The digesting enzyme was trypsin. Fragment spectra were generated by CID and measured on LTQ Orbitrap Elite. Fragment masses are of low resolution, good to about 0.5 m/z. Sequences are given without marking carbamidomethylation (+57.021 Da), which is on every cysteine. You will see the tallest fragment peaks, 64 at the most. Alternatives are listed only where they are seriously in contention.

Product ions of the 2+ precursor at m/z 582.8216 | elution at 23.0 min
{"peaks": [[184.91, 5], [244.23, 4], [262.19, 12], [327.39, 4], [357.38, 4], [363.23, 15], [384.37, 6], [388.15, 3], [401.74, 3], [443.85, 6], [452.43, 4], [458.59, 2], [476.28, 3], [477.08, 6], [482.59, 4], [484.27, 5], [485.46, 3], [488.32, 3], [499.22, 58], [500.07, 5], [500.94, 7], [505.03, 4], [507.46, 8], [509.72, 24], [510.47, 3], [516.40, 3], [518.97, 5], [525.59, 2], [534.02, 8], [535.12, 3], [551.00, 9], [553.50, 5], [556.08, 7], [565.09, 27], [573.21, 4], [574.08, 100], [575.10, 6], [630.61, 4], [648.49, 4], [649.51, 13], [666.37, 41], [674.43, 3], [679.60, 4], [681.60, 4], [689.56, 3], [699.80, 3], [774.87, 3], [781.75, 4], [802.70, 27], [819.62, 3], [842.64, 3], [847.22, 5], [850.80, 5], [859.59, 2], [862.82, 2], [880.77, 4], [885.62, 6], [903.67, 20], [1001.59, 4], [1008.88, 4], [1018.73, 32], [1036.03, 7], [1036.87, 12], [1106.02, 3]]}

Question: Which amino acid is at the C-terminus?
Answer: That is lysine (K).

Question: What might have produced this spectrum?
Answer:
#1 RKVDW[Trp->Kynurenin]LTDK (confidence 90%)

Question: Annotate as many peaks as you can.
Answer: y2-H2O+ (244.23), y2+ (262.19), y3+ (363.23), b3+ (384.37), y4+ (476.28), b4+ (499.22), b4+ iso1 (500.07), b8++ (509.72), parent-H2O++ (574.08), y5-H2O+ (648.49), y5-NH3+ (649.51), y5+ (666.37), b5+ (689.56), b6+ (802.70), b7-H2O+ (885.62), b7+ (903.67), b8-NH3+ (1001.59), b8+ (1018.73)

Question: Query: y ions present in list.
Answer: y2, y3, y4 and y5.

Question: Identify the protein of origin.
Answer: Eukaryotic initiation factor 4A-1 (EIF4A1, P41376), residues 289 to 297; number of other genes with the same peptide: 7.

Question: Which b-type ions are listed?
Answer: b3, b4, b5, b6, b7 and b8.

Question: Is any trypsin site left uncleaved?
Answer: The count is 2, after R1 and K2.